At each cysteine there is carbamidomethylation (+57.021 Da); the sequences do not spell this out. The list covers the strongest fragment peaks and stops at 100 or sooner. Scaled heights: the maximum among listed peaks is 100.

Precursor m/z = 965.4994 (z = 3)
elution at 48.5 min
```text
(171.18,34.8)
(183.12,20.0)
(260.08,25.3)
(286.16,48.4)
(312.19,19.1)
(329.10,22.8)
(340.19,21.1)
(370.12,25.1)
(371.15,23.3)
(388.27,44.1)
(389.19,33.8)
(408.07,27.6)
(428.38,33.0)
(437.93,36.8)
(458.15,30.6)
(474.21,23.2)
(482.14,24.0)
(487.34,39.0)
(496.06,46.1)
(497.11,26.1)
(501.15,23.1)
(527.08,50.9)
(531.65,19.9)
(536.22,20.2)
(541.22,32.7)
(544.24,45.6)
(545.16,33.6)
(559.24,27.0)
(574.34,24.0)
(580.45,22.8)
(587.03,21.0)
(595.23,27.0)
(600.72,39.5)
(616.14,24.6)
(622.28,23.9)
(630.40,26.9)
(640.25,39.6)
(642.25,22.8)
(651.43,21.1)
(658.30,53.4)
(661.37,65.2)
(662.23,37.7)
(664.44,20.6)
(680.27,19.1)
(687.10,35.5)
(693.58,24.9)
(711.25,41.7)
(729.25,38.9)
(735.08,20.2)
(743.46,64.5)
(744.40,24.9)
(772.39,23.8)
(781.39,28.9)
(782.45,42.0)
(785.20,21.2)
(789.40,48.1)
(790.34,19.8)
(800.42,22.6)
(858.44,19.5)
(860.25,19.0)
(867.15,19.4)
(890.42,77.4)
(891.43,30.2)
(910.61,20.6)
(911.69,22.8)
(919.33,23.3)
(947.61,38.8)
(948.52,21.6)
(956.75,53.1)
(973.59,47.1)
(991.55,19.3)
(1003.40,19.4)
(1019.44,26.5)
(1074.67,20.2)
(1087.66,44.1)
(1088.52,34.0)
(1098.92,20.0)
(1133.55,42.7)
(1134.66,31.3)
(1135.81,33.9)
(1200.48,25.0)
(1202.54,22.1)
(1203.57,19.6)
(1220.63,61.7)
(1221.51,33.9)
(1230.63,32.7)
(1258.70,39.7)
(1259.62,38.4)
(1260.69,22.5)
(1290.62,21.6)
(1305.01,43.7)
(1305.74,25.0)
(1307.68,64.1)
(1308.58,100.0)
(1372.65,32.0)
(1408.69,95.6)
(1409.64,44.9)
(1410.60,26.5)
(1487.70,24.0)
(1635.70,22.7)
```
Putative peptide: VADPIERPSPPVNLTSSDQ[+0.9840]TQSSVQLK
Chance of being right: 40%
Could also be: VADPIERPSPPVNLTSSDQTQSSVQLK at M+1 (30%); VADPIERPSPPVNLTSSDQTQ[+0.9840]SSVQLK (15%)
Organism: Homo sapiens | Precursor neutral mass: 2893.476 Da
Peak identities, taking the likeliest candidate: {"1308.58": "y12", "890.42": "y8", "661.37": "y6", "743.46": "b14^2", "286.16": "b3", "789.40": "y7", "388.27": "y3", "1305.01": "y24^2", "1258.70": "b12", "487.34": "y4", "1259.62": "b12 M+1", "687.10": "b13^2", "171.18": "b2", "1135.81": "y21^2", "1372.65": "b13", "891.43": "y8 M+1", "781.39": "b7", "1019.44": "y9", "260.08": "y2", "370.12": "y3-H2O", "1200.48": "y22^2", "574.34": "y5", "772.39": "y7-NH3", "580.45": "b11^2", "800.42": "y22^3", "1290.62": "y12-H2O", "790.34": "y7 M+1", "1003.40": "b19^2"}

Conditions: Sample: Homo sapiens. Protein digestion was performed with trypsin. Instrument = Orbitrap Fusion Lumos; fragmentation = HCD. Fragment m/z values are accurate only to about 0.5.